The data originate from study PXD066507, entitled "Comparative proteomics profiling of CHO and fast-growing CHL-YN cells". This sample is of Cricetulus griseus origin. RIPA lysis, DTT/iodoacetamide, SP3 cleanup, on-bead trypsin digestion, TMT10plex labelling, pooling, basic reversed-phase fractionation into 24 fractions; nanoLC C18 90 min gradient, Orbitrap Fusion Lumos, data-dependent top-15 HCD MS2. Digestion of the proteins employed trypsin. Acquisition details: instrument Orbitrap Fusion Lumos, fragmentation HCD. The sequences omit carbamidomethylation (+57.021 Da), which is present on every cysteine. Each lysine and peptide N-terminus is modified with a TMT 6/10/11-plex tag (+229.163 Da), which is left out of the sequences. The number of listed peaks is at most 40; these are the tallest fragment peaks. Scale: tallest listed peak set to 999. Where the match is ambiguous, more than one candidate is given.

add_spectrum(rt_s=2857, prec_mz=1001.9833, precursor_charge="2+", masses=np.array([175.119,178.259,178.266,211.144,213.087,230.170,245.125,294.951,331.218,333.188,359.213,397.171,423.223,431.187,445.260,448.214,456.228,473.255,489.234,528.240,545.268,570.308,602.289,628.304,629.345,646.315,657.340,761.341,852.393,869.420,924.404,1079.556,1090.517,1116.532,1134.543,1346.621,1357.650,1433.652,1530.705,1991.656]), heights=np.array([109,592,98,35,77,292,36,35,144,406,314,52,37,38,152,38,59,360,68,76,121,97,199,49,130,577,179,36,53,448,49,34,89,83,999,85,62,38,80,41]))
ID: ENPSPDPLYDTPDASR - near certain
Mods: only the fixed ones | Theoretical neutral mass: 2001.9483 Da | Precursor mass error: +1.9 ppm | Matched intensity: 84% | Bond coverage: 12 of 15 | Measured neutral mass: 2001.952 Da
Fragment assignments: y10 (1134.543); y6 (646.315); b6 (869.420); y3 (333.188); b2 (473.255); b1 (359.213); intact tag (230.170); b4 (657.340); a2 (445.260); a1 (331.218); a4 (629.345); y5 (545.268); y1 (175.119); b3 (570.308); y12 (1346.621); y10-H2O (1116.532); y14 (1530.705); PD internal (213.087); y5-NH3 (528.240); DPLY internal (489.234); b10 (1357.650); b2-NH3 (456.228); b6-NH3 (852.393); PSPD internal (397.171); y8 (924.404); y6-H2O (628.304); y4 (448.214); y13 (1433.652); y4-NH3 (431.187); PDPL internal (423.223); y7 (761.341); y2-NH3 (245.125); PL internal (211.144); b8 (1079.556)